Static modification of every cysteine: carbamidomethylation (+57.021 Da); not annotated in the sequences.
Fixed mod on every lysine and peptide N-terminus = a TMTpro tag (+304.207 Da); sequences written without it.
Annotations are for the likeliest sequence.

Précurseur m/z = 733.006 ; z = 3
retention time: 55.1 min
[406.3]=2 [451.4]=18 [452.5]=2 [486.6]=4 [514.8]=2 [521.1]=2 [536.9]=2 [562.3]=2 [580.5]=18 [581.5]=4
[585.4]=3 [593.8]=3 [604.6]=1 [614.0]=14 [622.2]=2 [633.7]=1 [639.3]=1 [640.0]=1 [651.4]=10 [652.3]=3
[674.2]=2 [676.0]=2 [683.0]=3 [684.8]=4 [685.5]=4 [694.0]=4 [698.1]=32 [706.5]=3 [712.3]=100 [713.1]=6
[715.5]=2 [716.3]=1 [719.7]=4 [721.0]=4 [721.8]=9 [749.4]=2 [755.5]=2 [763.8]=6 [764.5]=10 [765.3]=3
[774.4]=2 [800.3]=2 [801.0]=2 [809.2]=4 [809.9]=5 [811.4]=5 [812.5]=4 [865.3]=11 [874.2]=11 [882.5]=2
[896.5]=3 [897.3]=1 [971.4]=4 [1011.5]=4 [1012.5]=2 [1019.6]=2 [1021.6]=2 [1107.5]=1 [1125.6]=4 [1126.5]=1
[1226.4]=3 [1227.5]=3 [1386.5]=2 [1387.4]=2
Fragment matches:
451.4: y1 +K
580.5: y2 +E
651.4: y3 +A
811.4: y4 +C
971.4: y5 +C
593.8: y7 2+ +NT
749.4: b4
896.5: b5 +F
1011.5: b6 +D
1125.6: b7 +N
614.0: b8 2+ +T
1386.5: b9 +C
694.0: b9 2+
809.2: b11 2+ +CA
874.2: b12 2+ +E
684.8: b9-H2O 2+
452.5: y1 M+1
581.5: y2 M+1
652.3: y3 M+1
897.3: b5 M+1
1012.5: b6 M+1
1126.5: b7 M+1
Plausible peptides:
  EGEEFDNTCCAEK (0.99)
Modified residues: only the fixed ones | Molecular formula: C78[13C]14H143N19[15N]4O34S2 | Theoretical neutral mass: 2195.9960 Da | Explained intensity: 33% | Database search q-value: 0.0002 | Organism: Mus musculus | Measured neutral mass: 2195.996 Da | Residues whose order the peaks leave open: E1-E4

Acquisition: The sample comes from Mus musculus. Recorded for this sample: material: retina; mixed conditions: nine mouse strains at 4, 12 and 18 months, both sexes, plus pooled carrier channel. Protease used: trypsin. Fragment spectra were generated by CID and measured on Orbitrap Eclipse. Fragment masses are of low resolution, good to about 0.5 m/z.